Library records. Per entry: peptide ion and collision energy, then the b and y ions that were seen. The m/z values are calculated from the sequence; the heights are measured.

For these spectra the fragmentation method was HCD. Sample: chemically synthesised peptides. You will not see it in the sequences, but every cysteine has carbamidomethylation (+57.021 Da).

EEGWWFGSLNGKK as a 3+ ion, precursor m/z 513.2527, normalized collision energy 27
(147.1128 135) y1
(259.0925 30) b2
(323.6978 44) y6²⁺
(332.2292 25) y3
(352.2085 262) y7²⁺
(425.7427 547) y8²⁺
(446.2722 89) y4
(518.7823 1000) y9²⁺
(559.3562 40) y5
(611.8220 112) y10²⁺
(640.3328 573) y11²⁺
(646.3882 126) y6
(688.2725 30) b5
(703.4097 522) y7
(704.8541 80) y12²⁺
(850.4781 193) y8
(1036.5575 47) y9

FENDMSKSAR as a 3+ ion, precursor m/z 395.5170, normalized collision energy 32
(175.1190 504) y1
(231.1452 30) y4²⁺
(246.1561 126) y2
(274.6612 118) y5²⁺
(277.1183 116) b2
(333.1881 761) y3
(340.1814 239) y6²⁺
(397.6949 275) y7²⁺
(454.7164 289) y8²⁺
(461.2831 408) y4
(506.1881 29) b4
(519.2377 151) y9²⁺
(548.3151 1000) y5
(679.3556 417) y6
(794.3825 267) y7

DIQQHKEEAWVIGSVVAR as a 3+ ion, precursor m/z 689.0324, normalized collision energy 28
(175.1190 30) y1
(229.1183 84) b2
(246.1561 15) y2
(345.2245 52) y3
(351.2189 34) y7²⁺
(357.1768 44) b3
(400.7531 22) y8²⁺
(440.2196 18) b7²⁺
(444.2929 47) y4
(485.2354 12) b4
(493.7927 15) y9²⁺
(504.7409 54) b8²⁺
(531.3250 161) y5
(540.2595 131) b9²⁺
(588.3464 1000) y6
(622.2944 45) b5
(633.2991 418) b10²⁺
(682.8333 545) b11²⁺
(701.4304 990) y7
(722.4014 31) y13²⁺
(739.3754 158) b12²⁺
(750.3893 19) b6
(767.8860 29) b13²⁺
(790.9308 43) y14²⁺
(800.4988 340) y8
(811.4021 14) b14²⁺
(854.9601 20) y15²⁺
(879.4319 24) b7
(910.4705 35) b16²⁺
(986.5782 86) y9
(1008.4745 54) b8
(1057.6152 20) y10
(1079.5116 92) b9
(1265.5909 55) b10
(1315.7004 5) y12
(1364.6593 48) b11